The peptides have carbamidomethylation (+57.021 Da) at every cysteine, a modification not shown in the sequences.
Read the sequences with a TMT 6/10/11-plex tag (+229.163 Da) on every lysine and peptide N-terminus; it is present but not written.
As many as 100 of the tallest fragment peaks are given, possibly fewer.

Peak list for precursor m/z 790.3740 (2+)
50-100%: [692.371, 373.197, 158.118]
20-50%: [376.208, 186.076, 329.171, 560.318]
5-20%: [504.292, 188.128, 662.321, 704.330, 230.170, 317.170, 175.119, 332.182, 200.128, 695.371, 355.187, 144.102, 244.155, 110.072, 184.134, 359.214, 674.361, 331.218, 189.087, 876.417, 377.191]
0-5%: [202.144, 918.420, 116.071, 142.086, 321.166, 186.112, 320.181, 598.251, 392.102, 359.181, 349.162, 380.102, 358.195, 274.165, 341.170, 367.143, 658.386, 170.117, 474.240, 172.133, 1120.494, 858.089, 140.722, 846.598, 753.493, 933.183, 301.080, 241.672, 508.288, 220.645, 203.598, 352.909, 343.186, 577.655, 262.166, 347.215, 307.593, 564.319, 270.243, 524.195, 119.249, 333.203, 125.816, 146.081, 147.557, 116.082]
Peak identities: 662.321 y7, 704.330 b4, 230.170 cleaved tag, 175.119 y1, 359.214 b1, 331.218 a1, 876.417 y9, 918.420 b6, 1120.494 y11
Candidate sequences:
1) ETEDVDSGGGTQR (90%)
Organism: Mus musculus; Measured neutral mass: 1578.733 Da; Order not shown by the fragments: E3-D4, V5-D6, S7-Q12

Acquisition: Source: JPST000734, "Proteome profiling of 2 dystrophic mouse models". The sample analysed here came from Mus musculus. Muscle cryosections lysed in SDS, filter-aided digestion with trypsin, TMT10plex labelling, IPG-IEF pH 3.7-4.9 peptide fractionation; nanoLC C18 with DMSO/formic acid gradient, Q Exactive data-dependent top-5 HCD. Recorded for this sample: strain: C57BL/6 background; material: tibialis anterior muscle; health: mixed: healthy and Duchenne muscular dystrophy models; time: 80 weeks of age; multiplexed genotypes: wild type, mdx, mdx52 (3 mice each); fraction: IEF fraction 07. Protease used: trypsin. The measurements used Q Exactive as the mass spectrometer and HCD for fragmentation.